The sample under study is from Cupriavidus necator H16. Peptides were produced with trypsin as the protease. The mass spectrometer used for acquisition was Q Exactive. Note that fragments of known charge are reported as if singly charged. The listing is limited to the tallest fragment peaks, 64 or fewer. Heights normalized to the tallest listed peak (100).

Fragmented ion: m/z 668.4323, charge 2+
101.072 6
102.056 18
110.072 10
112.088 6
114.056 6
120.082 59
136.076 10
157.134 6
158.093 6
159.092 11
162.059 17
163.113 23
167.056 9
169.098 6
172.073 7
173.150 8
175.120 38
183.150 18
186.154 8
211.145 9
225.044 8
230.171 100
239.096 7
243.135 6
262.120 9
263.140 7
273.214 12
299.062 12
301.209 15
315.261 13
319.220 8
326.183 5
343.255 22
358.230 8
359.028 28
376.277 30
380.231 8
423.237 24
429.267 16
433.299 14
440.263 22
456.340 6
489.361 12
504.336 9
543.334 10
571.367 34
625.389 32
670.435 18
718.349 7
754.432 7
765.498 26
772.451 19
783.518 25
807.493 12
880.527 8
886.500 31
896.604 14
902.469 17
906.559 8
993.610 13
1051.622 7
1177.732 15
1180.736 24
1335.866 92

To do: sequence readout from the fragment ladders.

The 2+ precursor at m/z 668.4323 corresponds to a neutral mass of 1334.850 Da.

The y ladder begins at 19.018 (water plus a proton) and is read from the C-terminus:
y1 175.120: +156.102 = R
y(n) 440.263: +265.143 = a gap, left open
y(n) 765.498: +325.235 = a gap, left open
y(n) 880.527: +115.029 = D
y(n) 993.610: +113.083 = L/I
What is left from the last y ion to MH+: 342.25 = L/I with the terminal +229.16

b ladder, read from the N-terminal end, beginning with a proton (1.007):
b1 343.255: +342.248 = L/I with the terminal +229.16
b2 456.340: +113.085 = L/I
b3 571.367: +115.027 = D
b4 670.435: +99.068 = V
b5 783.518: +113.083 = L/I
b6 896.604: +113.086 = L/I

So far the sequence reads [TMT6plex]-LLDVLL<gap 265.143>R, with masses in place of the unread parts. L is written for L/I.

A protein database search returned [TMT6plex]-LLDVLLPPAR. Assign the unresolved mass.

The gap of 265.143 is PPA, calculated 265.143.
Total: 1334.849 Da calculated, 1334.850 Da from the precursor.

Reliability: confident, 99%
What each peak is: {"cleaved tag": 230.171, "p": 1335.866, "y1": 175.120, "b3": 571.367, "y7": 765.498, "b5": 783.518, "y4-NH3": 423.237, "y4": 440.263, "b1": 343.255, "b4": 670.435, "b6": 896.604, "y9": 993.610, "a1": 315.261, "y8": 880.527, "b2": 456.340, "R-NH3 immonium": 112.088, "y1-NH3": 158.093, "y3-NH3": 326.183}